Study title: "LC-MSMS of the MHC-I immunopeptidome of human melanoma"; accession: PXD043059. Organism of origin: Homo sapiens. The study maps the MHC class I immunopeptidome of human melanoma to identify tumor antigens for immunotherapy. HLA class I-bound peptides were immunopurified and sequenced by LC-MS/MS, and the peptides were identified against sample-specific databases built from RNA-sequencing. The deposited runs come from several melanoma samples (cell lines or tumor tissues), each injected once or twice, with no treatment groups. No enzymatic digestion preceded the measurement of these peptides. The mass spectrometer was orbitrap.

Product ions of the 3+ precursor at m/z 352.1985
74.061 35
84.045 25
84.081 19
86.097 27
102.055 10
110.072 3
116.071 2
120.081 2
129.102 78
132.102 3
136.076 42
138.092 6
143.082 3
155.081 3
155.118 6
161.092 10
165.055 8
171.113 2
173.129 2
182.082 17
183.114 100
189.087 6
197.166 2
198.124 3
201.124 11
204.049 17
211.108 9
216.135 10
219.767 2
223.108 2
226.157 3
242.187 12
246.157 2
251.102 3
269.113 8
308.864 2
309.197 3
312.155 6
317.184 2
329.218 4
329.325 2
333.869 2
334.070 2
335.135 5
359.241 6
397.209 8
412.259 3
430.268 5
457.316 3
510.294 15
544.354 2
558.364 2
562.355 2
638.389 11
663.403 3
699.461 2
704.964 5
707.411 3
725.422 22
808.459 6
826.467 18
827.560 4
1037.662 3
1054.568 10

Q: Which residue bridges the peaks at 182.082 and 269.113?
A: Gap 87.031: serine (S), residue mass 87.032.

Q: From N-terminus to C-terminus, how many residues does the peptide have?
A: Number of residues: 9.

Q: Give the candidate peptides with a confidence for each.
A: EVTSKLKSY (confident)

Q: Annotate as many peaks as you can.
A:
- imm(T), 74.061
- imm(E-H2O), 84.045
- imm(K-NH3), 84.081
- imm(L/I), 86.097
- a1, 102.055
- imm(Y), 136.076
- y1, 182.082
- a2, 201.124
- b2-H2O, 211.108
- y2-H2O, 251.102
- y2, 269.113
- b3-H2O, 312.155
- internal TSK, 317.184
- internal SKL, 329.218
- y3, 397.209
- internal TSKL, 430.268
- internal SKLK, 457.316
- y4, 510.294
- y5, 638.389
- y6-H2O, 707.411
- y6, 725.422
- y7-H2O, 808.459
- y7, 826.467